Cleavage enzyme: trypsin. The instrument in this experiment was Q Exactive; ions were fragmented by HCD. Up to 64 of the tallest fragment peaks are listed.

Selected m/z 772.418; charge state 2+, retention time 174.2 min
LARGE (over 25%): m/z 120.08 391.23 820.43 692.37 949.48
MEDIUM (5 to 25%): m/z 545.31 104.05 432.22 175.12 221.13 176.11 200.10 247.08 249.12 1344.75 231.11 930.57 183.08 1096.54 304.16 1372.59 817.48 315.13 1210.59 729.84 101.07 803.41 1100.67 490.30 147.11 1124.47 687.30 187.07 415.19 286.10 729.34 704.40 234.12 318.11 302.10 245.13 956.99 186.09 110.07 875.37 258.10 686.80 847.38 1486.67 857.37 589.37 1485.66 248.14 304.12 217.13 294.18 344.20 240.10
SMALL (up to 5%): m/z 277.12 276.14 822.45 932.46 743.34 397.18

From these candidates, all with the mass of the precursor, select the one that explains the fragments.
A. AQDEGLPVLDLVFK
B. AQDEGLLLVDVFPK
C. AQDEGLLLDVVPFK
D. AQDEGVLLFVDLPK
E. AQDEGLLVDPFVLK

The answer is AQDEGLLLDVVPFK, option C. Matched b and y ions stand at 7 for A, 10 for B, 12 for C, 5 for D and 7 for E.

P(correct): 0.99
Annotated peaks:
  147.11 y1+
  294.18 y2+
  391.23 y3+
  490.30 y4+
  589.37 y5+
  704.40 y6+
  817.48 y7+
  930.57 y8+
  1100.67 y10+
  1344.75 y12+
  200.10 b2+
  315.13 b3+
  183.08 b2-NH3+
  302.10 internal-DEG
  344.20 internal-VPF
  101.07 imm. Q
  120.08 imm. F
Further peaks fit a co-eluting peptide: FTLDC[Carbamidomethyl]THPVEDGIMDAANFEQFLQER (4+), giving y1+ 175.12, b2+ 249.12, y2+ 304.16, y3+ 432.22, y4+ 545.31, y5+ 692.37, y6+ 820.43, b7+ 875.37, y7+ 949.48, y8+ 1096.54, y9+ 1210.59, b12+ 1372.59, b13+ 1485.66